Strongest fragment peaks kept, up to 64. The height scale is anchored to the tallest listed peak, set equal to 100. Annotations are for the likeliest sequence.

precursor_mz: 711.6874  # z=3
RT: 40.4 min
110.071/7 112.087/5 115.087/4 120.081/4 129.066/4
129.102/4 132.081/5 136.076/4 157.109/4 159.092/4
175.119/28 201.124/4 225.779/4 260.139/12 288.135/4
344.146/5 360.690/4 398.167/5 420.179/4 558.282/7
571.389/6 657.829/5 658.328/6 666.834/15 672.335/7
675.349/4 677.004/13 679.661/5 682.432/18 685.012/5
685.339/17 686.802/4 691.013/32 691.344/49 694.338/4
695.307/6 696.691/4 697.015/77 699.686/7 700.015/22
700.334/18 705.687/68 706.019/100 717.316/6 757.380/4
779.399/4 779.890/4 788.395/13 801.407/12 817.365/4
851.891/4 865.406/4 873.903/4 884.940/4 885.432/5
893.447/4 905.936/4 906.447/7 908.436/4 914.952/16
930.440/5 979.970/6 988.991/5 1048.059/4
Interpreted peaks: none made
Best hit: no peptide assigned
Neutral mass: 2132.040 Da

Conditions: The proteins were cleaved with trypsin. Fragmentation mode: HCD.